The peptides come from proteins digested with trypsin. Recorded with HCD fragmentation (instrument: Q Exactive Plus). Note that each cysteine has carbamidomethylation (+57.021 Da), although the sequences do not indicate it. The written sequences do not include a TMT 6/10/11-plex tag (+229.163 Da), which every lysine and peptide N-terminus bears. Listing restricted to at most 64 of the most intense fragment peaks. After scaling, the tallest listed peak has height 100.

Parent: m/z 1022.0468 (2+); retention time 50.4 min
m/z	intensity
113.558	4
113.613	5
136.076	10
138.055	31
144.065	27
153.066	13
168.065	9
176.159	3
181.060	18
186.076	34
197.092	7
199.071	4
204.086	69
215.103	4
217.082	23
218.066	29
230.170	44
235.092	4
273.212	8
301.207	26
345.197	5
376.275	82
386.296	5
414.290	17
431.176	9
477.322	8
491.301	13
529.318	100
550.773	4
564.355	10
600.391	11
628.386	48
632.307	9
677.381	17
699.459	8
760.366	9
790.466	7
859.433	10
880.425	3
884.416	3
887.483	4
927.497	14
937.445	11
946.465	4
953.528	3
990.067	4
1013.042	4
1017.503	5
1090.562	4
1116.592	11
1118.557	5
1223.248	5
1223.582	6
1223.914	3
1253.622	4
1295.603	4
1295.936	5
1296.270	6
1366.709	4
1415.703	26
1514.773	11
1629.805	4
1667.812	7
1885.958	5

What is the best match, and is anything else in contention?
* AIDVPSDYYLWDK	0.99

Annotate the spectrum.
imm(Y) = 136.076, internal DV = 215.103, whole tag = 230.170, a1 = 273.212, b1 = 301.207, y1 = 376.275, a2 = 386.296, b2 = 414.290, y2 = 491.301, b3 = 529.318, a4 = 600.391, b4 = 628.386, y3 = 677.381, y4 = 790.466, b7 = 927.497, y5 = 953.528, precursor-H2O++ = 1013.042, b8 = 1090.562, y6 = 1116.592, b9 = 1253.622, b10 = 1366.709, y9 = 1415.703, y10 = 1514.773, y11 = 1629.805, b12 = 1667.812